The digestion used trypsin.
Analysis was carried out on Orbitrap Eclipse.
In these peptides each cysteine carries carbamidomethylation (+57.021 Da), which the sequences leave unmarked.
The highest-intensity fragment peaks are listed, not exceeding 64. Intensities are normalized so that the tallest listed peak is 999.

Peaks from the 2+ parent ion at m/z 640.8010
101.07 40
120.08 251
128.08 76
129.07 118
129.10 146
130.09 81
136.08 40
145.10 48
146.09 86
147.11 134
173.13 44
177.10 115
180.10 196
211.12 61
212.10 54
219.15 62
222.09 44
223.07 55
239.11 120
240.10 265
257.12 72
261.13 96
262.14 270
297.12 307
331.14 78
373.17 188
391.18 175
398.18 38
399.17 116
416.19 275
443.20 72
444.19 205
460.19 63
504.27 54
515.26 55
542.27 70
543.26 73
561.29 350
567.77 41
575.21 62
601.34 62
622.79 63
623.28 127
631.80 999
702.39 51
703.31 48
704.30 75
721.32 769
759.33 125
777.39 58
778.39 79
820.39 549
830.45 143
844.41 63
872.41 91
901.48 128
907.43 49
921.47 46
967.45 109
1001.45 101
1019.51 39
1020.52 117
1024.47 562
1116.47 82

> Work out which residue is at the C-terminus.
K (lysine).

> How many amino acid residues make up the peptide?
The peptide is 11 residues long.

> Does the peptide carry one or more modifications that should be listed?
None to report.

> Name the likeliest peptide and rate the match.
QQGFVCGIEDK (high, 99%)

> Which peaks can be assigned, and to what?
147.11: y1 | 262.14: y2 | 391.18: y3 | 504.27: y4 | 561.29: y5 | 721.32: y6 | 820.39: y7 | 967.45: y8 | 1024.47: y9 | 257.12: b2 | 129.10: y1-H2O | 130.09: y1-NH3 | 373.17: y3-H2O | 703.31: y6-H2O | 704.30: y6-NH3 | 567.77: y10-H2O^2 | 239.11: b2-H2O | 240.10: b2-NH3 | 297.12: b3-NH3 | 443.20: b4-H2O | 444.19: b4-NH3 | 542.27: b5-H2O | 543.26: b5-NH3 | 759.33: b7-H2O | 872.41: b8-H2O | 1001.45: b9-H2O | 1116.47: b10-H2O | 101.07: a1 | 631.80: prec-H2O^2 | 331.14: internal-CGI | 460.19: internal-CGIE | 120.08: imm(F)